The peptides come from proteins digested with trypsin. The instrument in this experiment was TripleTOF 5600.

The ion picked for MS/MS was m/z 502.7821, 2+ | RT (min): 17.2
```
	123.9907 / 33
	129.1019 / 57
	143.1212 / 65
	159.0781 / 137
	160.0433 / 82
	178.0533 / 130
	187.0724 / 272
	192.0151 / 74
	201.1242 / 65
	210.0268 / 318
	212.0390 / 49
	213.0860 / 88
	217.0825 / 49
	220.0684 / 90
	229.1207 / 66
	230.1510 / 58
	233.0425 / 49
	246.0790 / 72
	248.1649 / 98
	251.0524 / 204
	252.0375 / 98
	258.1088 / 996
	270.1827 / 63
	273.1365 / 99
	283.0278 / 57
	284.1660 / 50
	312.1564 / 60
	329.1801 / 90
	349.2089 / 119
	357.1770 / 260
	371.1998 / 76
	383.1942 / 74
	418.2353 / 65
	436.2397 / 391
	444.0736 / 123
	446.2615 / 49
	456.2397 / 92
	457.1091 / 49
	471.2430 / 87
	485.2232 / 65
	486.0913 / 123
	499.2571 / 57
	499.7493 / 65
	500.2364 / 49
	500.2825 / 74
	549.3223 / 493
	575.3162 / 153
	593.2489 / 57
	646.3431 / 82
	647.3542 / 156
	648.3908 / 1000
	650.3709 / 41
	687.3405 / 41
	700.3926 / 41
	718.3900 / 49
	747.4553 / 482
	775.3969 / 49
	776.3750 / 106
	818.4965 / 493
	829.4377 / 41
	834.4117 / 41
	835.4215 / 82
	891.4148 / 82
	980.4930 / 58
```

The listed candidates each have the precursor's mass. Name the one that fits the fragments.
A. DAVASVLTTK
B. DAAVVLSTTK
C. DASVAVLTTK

B, that is, DAAVVLSTTK. Series b and y, matched ions: 6 for A, 11 for B and 4 for C.

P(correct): 99%
Assigned peaks:
| m/z | ion |
|---|---|
| 129.1019 | y1-H2O |
| 159.0781 | a2 |
| 187.0724 | b2 |
| 201.1242 | internal LS |
| 230.1510 | y2-H2O |
| 248.1649 | y2 |
| 258.1088 | b3 |
| 270.1827 | internal AVV |
| 329.1801 | a4 |
| 349.2089 | y3 |
| 357.1770 | b4 |
| 418.2353 | y4-H2O |
| 436.2397 | y4 |
| 456.2397 | b5 |
| 549.3223 | y5 |
| 648.3908 | y6 |
| 747.4553 | y7 |
| 818.4965 | y8 |